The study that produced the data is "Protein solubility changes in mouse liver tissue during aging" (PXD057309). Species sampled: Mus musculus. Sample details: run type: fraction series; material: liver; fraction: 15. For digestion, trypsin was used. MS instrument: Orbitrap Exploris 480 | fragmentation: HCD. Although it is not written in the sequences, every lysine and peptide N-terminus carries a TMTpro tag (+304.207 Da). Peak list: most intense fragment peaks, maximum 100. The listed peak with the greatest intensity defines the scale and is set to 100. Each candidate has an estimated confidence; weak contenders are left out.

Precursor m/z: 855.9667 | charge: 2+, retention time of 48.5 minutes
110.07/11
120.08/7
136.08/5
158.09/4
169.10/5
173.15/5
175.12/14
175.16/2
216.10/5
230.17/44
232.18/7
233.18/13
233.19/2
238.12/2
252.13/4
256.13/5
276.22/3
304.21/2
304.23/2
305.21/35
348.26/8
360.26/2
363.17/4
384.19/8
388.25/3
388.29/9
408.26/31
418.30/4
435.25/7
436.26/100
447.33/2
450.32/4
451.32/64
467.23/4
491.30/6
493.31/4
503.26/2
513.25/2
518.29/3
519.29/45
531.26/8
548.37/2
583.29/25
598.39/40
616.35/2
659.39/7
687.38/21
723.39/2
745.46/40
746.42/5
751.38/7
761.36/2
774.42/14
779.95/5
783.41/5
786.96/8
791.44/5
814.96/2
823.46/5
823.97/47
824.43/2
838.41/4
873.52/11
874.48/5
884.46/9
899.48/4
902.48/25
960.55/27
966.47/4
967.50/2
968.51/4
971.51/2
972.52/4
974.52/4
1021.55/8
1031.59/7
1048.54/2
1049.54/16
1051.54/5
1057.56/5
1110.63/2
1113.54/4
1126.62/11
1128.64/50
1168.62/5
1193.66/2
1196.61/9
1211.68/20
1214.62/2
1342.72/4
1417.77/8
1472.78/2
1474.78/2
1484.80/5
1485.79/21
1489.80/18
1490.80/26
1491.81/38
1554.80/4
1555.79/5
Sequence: MM[+15.9949]PASQFFK
Probability correct: 98%
Modified residues: oxidation on M2; Formula: C66[13C]14H125N13[15N]4O19S2; Precursor mass error: +3.4 ppm; Share of listed intensity explained: 61%; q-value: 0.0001; Source protein: Cytosolic 10-formyltetrahydrofolate dehydrogenase (Aldh1l1, Q8R0Y6); Protein's organism: Mus musculus; Precursor neutral mass: 1709.919 Da
Matched peaks: y1 at 451.32, y2 at 598.39, y3 at 745.46, y4 at 873.52, y5 at 960.55, y6 at 1031.59, y7 at 1128.64, b1 at 436.26, b2 at 583.29, b4 at 751.38, b5 at 838.41, b6 at 966.47, b7 at 1113.54, y7-H2O at 1110.63, y8-CH4SO at 1211.68, b2-CH4SO at 519.29, b3-CH4SO at 616.35, b4-CH4SO at 687.38, b5-CH4SO at 774.42, b6-CH4SO at 902.48, b7-CH4SO at 1049.54, b8-CH4SO at 1196.61, a1 at 408.26, a4 at 723.39, parent-CH4SO²⁺ at 823.97, int. PAS-H2O at 238.12, int. PAS at 256.13, int. SQF at 363.17, int. PASQ at 384.19, int. PASQF at 531.26, Imm-F at 120.08, tag ion at 305.21